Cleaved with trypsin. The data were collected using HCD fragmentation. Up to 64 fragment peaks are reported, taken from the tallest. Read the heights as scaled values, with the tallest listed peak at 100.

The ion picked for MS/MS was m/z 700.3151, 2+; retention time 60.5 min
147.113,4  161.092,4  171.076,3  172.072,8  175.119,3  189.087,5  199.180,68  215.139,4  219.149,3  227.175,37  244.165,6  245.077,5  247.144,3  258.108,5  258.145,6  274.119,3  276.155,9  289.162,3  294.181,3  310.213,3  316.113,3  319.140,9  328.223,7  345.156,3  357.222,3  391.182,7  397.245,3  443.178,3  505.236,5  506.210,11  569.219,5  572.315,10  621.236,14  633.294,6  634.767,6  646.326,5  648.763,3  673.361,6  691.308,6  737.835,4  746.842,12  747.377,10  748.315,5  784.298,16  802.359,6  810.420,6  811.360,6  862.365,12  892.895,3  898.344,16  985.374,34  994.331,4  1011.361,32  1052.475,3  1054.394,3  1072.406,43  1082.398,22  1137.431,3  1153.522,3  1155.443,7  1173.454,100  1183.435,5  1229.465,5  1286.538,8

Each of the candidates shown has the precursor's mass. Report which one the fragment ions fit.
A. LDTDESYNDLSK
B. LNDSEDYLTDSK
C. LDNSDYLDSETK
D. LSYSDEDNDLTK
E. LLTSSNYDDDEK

E fits best.

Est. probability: 99%
Peak labels: [(147.113, "y1"), (276.155, "y2"), (391.182, "y3"), (506.210, "y4"), (621.236, "y5"), (784.298, "y6"), (898.344, "y7"), (985.374, "y8"), (1072.406, "y9"), (1173.454, "y10"), (1286.538, "y11"), (227.175, "b2"), (328.223, "b3"), (258.145, "y2-H2O"), (1054.394, "y9-H2O"), (1155.443, "y10-H2O"), (634.767, "y11-H2O^2"), (310.213, "b3-H2O"), (397.245, "b4-H2O"), (199.180, "a2"), (691.308, "prec-H2O^2"), (161.092, "int(TS-CO)"), (171.076, "int(TS-H2O)"), (189.087, "int(TS)"), (215.139, "int(LT)"), (245.077, "int(DE)")]